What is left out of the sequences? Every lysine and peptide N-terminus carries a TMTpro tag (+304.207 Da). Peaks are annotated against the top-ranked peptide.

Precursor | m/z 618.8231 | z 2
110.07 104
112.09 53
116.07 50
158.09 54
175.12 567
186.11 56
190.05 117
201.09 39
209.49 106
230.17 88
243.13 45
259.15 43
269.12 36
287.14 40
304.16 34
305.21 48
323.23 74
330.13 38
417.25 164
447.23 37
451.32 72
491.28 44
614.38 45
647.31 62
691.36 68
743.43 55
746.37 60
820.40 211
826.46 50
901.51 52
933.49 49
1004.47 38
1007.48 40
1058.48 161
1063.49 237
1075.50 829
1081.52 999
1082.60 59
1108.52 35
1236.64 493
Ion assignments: 175.12 (y1); 304.16 (y2); 417.25 (y3); 746.37 (y6); 491.28 (b2); 691.36 (b4); 820.40 (b5); 933.49 (b6); 158.09 (y1-NH3); 287.14 (y2-NH3); 1236.64 (p); 330.13 (internal-EEA); 112.09 (imm R-NH3); 305.21 (tag ion)
Peptide: GEEAELER
Assignment confidence: 0.98
Elemental formula: C45[13C]7H86N12[15N]2O20
Monoisotopic mass: 1235.6318 Da
Error: -0.2 ppm
Explained intensity: 35%
Backbone bonds with an ion: 5 of 7
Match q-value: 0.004
Protein match: FERM domain-containing protein 4A (FRMD4A, Q9P2Q2)
Species: Homo sapiens
Stretches of unproven order: G1-E2, E3-A4

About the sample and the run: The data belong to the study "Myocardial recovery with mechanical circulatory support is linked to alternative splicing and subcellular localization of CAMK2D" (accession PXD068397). The origin of the sample is Homo sapiens. Proteins were cut into peptides with trypsin. Tandem mass spectra were obtained on Q Exactive HF-X. Fragment peaks have been charge-reduced to 1+ wherever their charge could be determined.